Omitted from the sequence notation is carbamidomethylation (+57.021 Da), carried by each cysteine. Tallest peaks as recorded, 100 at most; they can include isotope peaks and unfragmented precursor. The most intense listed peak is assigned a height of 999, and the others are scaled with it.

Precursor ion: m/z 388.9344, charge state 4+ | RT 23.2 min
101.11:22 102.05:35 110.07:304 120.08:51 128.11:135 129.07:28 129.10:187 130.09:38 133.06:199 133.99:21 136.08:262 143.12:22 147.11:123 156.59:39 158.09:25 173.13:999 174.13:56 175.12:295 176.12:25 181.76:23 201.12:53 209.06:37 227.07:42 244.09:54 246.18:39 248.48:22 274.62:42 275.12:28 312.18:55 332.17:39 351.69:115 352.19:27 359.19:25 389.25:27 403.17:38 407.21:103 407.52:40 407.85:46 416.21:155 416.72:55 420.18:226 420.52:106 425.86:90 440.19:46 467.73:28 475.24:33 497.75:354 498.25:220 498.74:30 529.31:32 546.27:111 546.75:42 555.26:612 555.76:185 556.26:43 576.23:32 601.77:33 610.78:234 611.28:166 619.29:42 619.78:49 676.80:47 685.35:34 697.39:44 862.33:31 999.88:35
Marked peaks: 175.12 = y1, 312.18 = y2, 156.59 = y2++, 475.24 = y3, 546.27 = y4, 351.69 = y5++, 416.21 = y6++, 497.75 = y7++, 332.17 = y7+++, 555.26 = y8++, 619.29 = y9++, 676.80 = y10++, 201.12 = b2, 158.09 = y1-NH3, 685.35 = y5-NH3, 407.21 = y6-H2O++, 546.75 = y8-NH3++, 610.78 = y9-NH3++, 173.13 = a2, 244.09 = internal-DQ, 102.05 = imm(E), 110.07 = imm(H), 136.08 = imm(Y), 174.13 = a2 iso1, 176.12 = y1 iso1, 352.19 = y5++ iso1, 416.72 = y6++ iso1, 498.25 = y7++ iso1, 555.76 = y8++ iso1, 556.26 = y8++ iso2, 611.28 = y9-NH3++ iso1, 619.78 = y9++ iso1
Proposed peptide: SIDQDYERAYHR
Certainty: confident, 99%
Alternatives: none
Modifications: none | Formula: C66H97N21O23 | Calculated monoisotopic mass: 1551.7066 Da | Precursor mass error: +1.2 ppm | Intensity explained: 71% | Cleavages seen: 10 of 11 | Protein: Tight junction protein 2 (TJP2, Q9UDY2) | Residues: 244-255 | Species: Homo sapiens | Neutral mass: 1551.708 Da

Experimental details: Source species: Homo sapiens. Sample details: method: Q Exactive, LC-MS/MS. Enzyme: trypsin. MS2 fragmentation method: HCD.